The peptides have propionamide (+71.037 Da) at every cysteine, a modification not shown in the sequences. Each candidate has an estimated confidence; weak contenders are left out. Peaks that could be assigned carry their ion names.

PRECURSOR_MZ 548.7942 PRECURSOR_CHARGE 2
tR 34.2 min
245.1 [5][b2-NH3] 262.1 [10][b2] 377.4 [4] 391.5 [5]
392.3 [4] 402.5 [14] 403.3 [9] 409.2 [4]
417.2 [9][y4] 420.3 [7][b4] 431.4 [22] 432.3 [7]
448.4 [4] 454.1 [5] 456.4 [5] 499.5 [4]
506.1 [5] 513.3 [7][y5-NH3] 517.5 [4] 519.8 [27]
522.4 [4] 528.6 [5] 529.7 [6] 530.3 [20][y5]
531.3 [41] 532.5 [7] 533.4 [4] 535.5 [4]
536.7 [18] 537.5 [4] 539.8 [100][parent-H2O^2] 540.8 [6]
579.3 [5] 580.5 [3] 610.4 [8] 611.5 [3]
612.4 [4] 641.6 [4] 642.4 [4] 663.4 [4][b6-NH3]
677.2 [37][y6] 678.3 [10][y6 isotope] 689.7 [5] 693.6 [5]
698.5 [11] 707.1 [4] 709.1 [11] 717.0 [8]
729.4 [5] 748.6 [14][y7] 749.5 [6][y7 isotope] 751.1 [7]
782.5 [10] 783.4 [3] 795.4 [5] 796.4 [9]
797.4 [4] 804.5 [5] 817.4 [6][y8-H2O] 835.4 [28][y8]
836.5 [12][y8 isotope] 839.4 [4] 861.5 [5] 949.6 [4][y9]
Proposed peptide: FNSAFIAAQK
Match probability: 0.99
Modified residues: none
Precursor mass error: +2.3 ppm
Matched intensity: 44%
Bond coverage: 6 of 9
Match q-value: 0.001

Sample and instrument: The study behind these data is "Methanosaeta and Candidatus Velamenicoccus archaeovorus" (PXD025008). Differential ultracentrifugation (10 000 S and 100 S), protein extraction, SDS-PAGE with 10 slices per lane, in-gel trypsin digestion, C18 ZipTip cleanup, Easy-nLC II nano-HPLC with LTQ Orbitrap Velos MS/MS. Sample details: run type: fraction series; organism: Methanosaeta and Candidatus Velamenicoccus archaeovorus (enrichment culture); material: cells; medium: methanogenic medium with limonene as carbon source; fraction: gel slice 01. The proteins were cleaved with trypsin. Recorded with CID fragmentation (instrument: LTQ Orbitrap Velos). Fragments were measured at unit resolution, so match them within 0.5 m/z.